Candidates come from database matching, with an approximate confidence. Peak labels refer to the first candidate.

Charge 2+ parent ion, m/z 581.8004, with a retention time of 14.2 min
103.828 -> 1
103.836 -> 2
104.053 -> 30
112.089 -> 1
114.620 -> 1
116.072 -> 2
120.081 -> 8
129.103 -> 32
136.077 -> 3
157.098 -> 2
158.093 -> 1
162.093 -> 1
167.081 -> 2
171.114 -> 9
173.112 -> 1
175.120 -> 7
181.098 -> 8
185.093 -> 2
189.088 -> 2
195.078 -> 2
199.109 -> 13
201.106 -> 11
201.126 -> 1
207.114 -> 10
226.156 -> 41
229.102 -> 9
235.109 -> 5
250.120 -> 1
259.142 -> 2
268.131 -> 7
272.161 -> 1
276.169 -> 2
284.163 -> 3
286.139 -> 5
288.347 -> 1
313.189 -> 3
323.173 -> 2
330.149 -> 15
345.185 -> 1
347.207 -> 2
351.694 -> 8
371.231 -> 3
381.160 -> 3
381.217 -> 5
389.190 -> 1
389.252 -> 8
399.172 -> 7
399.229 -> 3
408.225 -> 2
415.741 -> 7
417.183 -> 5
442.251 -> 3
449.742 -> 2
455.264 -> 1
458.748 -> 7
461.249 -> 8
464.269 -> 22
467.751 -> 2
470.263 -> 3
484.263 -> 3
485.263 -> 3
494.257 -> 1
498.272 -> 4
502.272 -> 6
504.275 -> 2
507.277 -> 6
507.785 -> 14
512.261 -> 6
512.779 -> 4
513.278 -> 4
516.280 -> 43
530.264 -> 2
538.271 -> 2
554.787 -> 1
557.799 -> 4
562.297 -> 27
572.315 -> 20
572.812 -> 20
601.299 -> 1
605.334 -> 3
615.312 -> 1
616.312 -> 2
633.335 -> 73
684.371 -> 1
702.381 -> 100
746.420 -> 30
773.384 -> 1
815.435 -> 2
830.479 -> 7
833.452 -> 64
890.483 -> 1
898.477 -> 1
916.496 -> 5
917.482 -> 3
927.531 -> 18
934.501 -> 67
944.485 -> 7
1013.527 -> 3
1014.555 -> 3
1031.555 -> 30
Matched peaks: 104.053 -> imm(M), 112.089 -> imm(R-NH3), 158.093 -> y1-NH3, 171.114 -> internal PT-CO, 175.120 -> y1, 181.098 -> internal PT-H2O, 189.088 -> internal TS, 199.109 -> internal PT, 201.106 -> a2, 201.126 -> internal SI, 229.102 -> b2, 259.142 -> y2-NH3, 268.131 -> internal PTS-H2O, 272.161 -> internal SIA, 276.169 -> y2, 286.139 -> internal PTS, 330.149 -> b3, 347.207 -> y3, 389.190 -> a4, 399.172 -> b4-H2O, 399.229 -> internal PTSI, 408.225 -> y8-H2O++, 417.183 -> b4, 458.748 -> y9-H2O++, 461.249 -> y4, 467.751 -> y9++, 470.263 -> internal PTSIA, 502.272 -> a5, 507.277 -> y10-H2O++, 512.261 -> b5-H2O, 516.280 -> y10++, 530.264 -> b5, 562.297 -> y5, 601.299 -> b6, 616.312 -> y6-NH3, 633.335 -> y6, 746.420 -> y7, 815.435 -> y8-H2O, 833.452 -> y8, 916.496 -> y9-H2O, 917.482 -> y9-NH3, 934.501 -> y9, 1031.555 -> y10
Likeliest peptide: MPTSIATNATR (0.99)
Modified residues: none | Molecular formula: C47H83N15O17S | Backbone bonds with an ion: 10 of 10 | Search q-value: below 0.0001 | Order not fixed by the main ion series: none

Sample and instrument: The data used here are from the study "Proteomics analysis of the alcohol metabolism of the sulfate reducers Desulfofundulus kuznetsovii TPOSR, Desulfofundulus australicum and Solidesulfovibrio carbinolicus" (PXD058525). The sample: material: cells; genotype: wild type; treatment: electron donor: ethanol; dose: 20 mM; medium: sulfate basal medium with cobalt and vitamin B12; time: mid-exponential phase. The digestion used trypsin. Precursors were fragmented using HCD; instrument: Orbitrap Exploris 480.